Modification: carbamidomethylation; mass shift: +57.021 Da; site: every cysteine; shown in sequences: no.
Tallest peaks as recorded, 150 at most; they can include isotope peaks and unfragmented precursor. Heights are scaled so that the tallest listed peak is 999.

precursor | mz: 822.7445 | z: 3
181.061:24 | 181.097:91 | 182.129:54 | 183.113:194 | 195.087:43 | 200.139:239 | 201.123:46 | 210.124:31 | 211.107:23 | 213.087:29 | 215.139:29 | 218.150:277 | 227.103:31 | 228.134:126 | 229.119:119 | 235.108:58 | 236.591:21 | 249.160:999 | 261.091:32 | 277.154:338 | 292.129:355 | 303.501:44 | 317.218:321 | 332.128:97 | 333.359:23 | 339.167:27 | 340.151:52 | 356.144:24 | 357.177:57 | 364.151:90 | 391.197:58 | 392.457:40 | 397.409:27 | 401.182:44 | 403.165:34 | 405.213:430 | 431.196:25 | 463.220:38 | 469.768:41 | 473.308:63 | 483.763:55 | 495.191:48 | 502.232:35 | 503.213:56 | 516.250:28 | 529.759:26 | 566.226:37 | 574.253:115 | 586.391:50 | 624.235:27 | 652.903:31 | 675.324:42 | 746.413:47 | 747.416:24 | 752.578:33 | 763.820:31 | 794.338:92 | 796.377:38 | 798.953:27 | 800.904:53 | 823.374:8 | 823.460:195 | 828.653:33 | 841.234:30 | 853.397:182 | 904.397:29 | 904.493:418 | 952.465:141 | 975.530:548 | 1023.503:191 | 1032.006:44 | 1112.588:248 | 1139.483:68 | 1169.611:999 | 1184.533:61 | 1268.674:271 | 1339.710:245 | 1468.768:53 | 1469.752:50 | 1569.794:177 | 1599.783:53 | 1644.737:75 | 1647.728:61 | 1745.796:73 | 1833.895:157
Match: LYQVEYAMEAVGHAGTCLGVVAK [99%]
Modifications: only the fixed ones
Formula: C109H172N28O33S2
Monoisotopic mass: 2465.2083 Da
Precursor mass error: +1.4 ppm
Explained intensity: 69%
Bond coverage: 14 of 22
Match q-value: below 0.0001
Observed mass: 2465.212 Da
Order not shown by the fragments: L1-Y2, V4-E5, Y6-M8, G15-C17, G19-V20, A22-K23
Ions assigned: {"218.150": "y2", "317.218": "y3", "473.308": "y5", "586.391": "y6", "904.493": "y9", "975.530": "y10", "1112.588": "y11", "1169.611": "y12", "1268.674": "y13", "1339.710": "y14", "1468.768": "y15", "1833.895": "y18", "277.154": "b2", "405.213": "b3", "200.139": "y2-H2O", "201.123": "y2-NH3", "249.160": "a2", "195.087": "GH internal", "211.107": "VE-H2O internal", "228.134": "QV internal", "229.119": "VE internal", "235.108": "YA internal", "261.091": "ME internal", "292.129": "YQ internal", "332.128": "AME internal", "339.167": "QVE-H2O internal", "357.177": "QVE internal", "364.151": "EYA internal", "391.197": "YQV internal", "403.165": "AMEA internal", "431.196": "MEAV internal", "463.220": "VEYA internal", "495.191": "EYAM internal"}

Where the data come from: The sample is from Schistosoma mansoni. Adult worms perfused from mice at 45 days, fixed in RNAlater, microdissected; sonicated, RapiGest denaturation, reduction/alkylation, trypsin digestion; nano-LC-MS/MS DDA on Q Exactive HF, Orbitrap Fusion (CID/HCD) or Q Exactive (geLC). Recorded for this sample: material: esophageal fragment; time: adult, 45 days after mouse infection. Digested with trypsin.